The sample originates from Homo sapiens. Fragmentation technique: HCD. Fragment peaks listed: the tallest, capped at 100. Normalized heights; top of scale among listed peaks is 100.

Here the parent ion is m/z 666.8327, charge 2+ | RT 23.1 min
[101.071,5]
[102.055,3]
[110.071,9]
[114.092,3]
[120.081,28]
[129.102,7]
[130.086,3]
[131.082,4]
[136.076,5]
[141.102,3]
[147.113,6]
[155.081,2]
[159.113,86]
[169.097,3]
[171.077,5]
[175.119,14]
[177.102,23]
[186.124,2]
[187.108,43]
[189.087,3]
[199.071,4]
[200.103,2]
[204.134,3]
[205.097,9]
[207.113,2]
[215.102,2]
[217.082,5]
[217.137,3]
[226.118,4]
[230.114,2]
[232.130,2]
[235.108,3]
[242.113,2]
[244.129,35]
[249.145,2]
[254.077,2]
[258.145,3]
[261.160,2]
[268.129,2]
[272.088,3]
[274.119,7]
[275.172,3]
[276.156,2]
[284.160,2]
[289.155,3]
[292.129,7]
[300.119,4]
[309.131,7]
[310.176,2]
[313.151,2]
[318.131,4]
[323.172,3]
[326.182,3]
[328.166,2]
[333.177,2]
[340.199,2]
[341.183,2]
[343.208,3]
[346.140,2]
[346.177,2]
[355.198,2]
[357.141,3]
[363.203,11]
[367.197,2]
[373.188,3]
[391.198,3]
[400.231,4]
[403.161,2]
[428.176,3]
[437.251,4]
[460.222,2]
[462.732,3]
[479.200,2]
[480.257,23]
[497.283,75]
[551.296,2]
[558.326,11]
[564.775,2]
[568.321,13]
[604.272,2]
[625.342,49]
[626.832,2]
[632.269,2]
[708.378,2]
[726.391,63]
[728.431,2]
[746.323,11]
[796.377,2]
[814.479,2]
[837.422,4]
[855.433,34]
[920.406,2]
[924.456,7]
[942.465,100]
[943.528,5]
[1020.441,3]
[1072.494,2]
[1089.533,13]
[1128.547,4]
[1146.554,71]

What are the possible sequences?
SVGFSETGAPGPAR - confident

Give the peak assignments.
E immonium: 102.055
F immonium: 120.081
int(PG): 155.081
a2: 159.113
b2-H2O: 169.097
y1: 175.119
int(GF-CO): 177.102
b2: 187.108
int(SE-CO): 189.087
int(SE-H2O): 199.071
int(GF): 205.097
int(FS-CO): 207.113
int(SE): 217.082
b3-H2O: 226.118
int(TGA): 230.114
int(FS): 235.108
b3: 244.129
int(GFS-H2O): 274.119
int(GFS): 292.129
int(SET-H2O): 300.119
int(SET): 318.131
int(APGP): 323.172
y3-NH3: 326.182
y3: 343.208
a4: 363.203
b4-H2O: 373.188
b4: 391.198
y4: 400.231
b5-H2O: 460.222
y10-H2O^2: 462.732
y5-NH3: 480.257
y5: 497.283
y6-NH3: 551.296
y12-H2O^2: 564.775
y6: 568.321
y7: 625.342
y8-H2O: 708.378
y8: 726.391
y9-H2O: 837.422
y9: 855.433
y10-H2O: 924.456
y10: 942.465
y11: 1089.533
y12-H2O: 1128.547
y12: 1146.554

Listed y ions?
y1, y3, y4, y5, y6, y7, y8, y9, y10, y11 and y12.